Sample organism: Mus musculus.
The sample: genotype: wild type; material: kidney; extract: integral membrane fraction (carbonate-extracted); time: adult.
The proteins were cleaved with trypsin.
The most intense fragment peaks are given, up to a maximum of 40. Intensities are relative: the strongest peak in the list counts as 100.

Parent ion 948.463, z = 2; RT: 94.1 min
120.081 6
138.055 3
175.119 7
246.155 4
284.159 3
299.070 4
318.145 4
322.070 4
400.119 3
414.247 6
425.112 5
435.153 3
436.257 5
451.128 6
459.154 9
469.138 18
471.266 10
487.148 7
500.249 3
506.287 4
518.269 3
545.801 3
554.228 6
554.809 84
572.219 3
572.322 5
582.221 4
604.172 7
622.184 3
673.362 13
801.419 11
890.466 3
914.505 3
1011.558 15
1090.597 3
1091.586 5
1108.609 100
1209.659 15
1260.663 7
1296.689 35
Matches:
1. FC[+47.9847]TSLSTPPLQTTGPAAR	high
Formula: C80H130N22O29S
Intensity explained: 85%
Cleavages seen: 14 of 17
From protein: Cubilin (Cubn, Q9JLB4)
Taxon: Mus musculus
Observed mass: 1894.911 Da
Order taken from the database: F1-C2, P15-A16
Assigned peaks: y11 = 1108.61; y11++ = 554.81; y13 = 1296.69; b4-H2O = 469.14; y12 = 1209.66; y10 = 1011.56; y7 = 673.36; y8 = 801.42; y5 = 471.27; a4 = 459.15; y1 = 175.12; b4 = 487.15; imm. F = 120.08; y4 = 414.25; internal PPLQ = 436.26; y11-NH3 = 1091.59; b2 = 299.07; b5-H2O = 582.22; y10++ = 506.29; y2 = 246.16; b3 = 400.12; y11-H2O++ = 545.80; y11-H2O = 1090.60; y9 = 914.51